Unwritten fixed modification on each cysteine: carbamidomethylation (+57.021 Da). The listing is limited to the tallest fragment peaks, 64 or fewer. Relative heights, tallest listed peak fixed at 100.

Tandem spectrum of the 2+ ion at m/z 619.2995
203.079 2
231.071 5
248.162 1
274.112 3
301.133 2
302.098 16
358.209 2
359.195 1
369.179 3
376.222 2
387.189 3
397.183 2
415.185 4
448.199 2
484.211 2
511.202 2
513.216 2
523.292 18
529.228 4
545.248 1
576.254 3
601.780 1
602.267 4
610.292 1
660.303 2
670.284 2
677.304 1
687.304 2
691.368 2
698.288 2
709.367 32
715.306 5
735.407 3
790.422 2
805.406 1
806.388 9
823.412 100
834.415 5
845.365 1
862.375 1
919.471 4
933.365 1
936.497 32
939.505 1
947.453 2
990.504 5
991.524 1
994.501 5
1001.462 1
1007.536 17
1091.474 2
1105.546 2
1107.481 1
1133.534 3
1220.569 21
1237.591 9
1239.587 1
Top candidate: DDAINWFQTK, probability 99%
Modified residues: none
Formula: C56H80N14O18
Mass error: +5.6 ppm
Explained intensity: 77%
Observed mass: 1236.584 Da
Residues the ladder does not order: none
Assignments: 248.162 [y2], 376.222 [y3], 523.292 [y4], 709.367 [y5], 823.412 [y6], 936.497 [y7], 1007.536 [y8], 302.098 [b3], 415.185 [b4], 529.228 [b5], 715.306 [b6], 862.375 [b7], 1091.474 [b9], 358.209 [y3-H2O], 359.195 [y3-NH3], 691.368 [y5-H2O], 805.406 [y6-H2O], 806.388 [y6-NH3], 919.471 [y7-NH3], 990.504 [y8-NH3], 1105.546 [y9-NH3], 698.288 [b6-NH3], 387.189 [a4], 610.292 [precursor-H2O++], 1237.591 [precursor], 301.133 [internal NW], 448.199 [internal NWF]

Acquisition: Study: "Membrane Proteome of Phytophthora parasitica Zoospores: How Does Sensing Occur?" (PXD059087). Taxonomy: Phytophthora nicotianae. Recorded for this sample: material: zoospore flagella membrane fraction; time: zoospore stage; medium: V8 liquid medium, then 2% water agar for 7 days, zoospores released in water; extract: membrane-enriched (Mem-PER), SDS-PAGE gel band in-gel tryptic digest. The sample was digested using trypsin. Run on timsTOF Pro.